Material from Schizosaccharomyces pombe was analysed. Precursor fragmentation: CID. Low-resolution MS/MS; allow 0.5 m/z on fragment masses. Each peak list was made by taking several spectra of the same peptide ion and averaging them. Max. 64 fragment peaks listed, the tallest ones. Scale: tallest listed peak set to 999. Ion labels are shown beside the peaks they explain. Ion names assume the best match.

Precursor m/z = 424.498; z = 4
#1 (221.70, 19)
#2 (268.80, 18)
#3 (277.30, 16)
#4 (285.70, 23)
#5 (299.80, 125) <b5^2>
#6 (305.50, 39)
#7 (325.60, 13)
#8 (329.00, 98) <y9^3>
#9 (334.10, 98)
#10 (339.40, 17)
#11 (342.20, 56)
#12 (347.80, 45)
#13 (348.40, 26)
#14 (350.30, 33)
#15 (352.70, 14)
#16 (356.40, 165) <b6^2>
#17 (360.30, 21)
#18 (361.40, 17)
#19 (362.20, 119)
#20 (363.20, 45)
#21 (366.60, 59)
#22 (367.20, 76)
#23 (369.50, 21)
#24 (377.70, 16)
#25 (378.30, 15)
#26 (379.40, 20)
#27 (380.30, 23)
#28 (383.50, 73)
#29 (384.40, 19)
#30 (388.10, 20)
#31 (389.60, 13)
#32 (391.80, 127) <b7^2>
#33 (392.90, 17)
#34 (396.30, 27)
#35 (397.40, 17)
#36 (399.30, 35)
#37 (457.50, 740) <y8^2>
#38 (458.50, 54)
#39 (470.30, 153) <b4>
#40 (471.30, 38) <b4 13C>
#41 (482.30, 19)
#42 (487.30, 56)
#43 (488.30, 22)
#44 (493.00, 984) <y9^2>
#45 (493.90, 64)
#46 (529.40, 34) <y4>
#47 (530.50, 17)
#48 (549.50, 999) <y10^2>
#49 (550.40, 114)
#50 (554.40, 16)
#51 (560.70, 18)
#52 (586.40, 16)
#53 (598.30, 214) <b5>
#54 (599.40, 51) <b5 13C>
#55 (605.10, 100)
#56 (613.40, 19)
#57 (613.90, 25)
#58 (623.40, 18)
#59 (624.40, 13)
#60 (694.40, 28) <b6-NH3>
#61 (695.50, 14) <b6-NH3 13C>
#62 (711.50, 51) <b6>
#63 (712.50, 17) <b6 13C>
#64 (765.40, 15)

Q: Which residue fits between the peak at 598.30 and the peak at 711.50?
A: A difference of 113.20 is observed; it matches leucine or isoleucine (L/I), residue mass 113.08.

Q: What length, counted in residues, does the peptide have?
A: A total of 15 residues.

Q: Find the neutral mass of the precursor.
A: 1693.963 Da, which is the difference m/z − 1.00728 multiplied by 4.

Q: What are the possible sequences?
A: NHFAQLAVDAVLRLK (0.99)

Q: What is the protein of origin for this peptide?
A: Probable T-complex protein 1 subunit beta (cct2, Q10147), residues 173 to 187.

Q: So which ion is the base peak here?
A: Peak m/z 549.50 -> y10^2: the last 10 residues (LAVDAVLRLK), charge 2+.

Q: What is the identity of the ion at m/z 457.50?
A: Ion y8^2 is the peak at m/z 457.50: the last 8 residues (VDAVLRLK), charge 2+.